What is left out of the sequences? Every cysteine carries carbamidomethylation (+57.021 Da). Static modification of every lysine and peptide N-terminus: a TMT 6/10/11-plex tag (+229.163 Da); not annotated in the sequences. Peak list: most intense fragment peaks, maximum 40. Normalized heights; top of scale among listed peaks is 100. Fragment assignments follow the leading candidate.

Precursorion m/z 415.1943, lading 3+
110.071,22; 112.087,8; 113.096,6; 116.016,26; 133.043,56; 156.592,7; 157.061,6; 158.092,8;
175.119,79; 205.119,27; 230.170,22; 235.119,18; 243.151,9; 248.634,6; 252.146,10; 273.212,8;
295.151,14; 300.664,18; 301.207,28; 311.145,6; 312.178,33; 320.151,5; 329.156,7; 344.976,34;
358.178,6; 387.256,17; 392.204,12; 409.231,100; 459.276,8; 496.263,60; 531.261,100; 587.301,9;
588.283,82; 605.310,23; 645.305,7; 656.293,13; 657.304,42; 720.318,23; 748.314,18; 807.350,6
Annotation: 175.12 -> y1, 312.18 -> y2, 156.59 -> y2 2+, 409.23 -> y3, 205.12 -> y3 2+, 496.26 -> y4, 248.63 -> y4 2+, 656.29 -> y5, 301.21 -> b1, 531.26 -> b3, 588.28 -> b4, 748.31 -> b5, 158.09 -> y1-NH3, 295.15 -> y2-NH3, 392.20 -> y3-NH3, 273.21 -> a1, 720.32 -> a5, 235.12 -> int. PH, 110.07 -> immonium H, 112.09 -> immonium R-NH3, 133.04 -> immonium C(cam), 230.17 -> tag ion
Best match: ADDGCSPHR (99%)
Matched intensity: 75%
Cleavages seen: 7 of 8
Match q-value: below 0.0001
Species: Mus musculus

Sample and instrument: The origin of the sample is Mus musculus. Experimental condition: strain: C57BL/6N; sex: male and female mixed in TMT set. Digestion of the proteins employed trypsin. Instrument: Orbitrap Exploris 240 (fragmentation by HCD).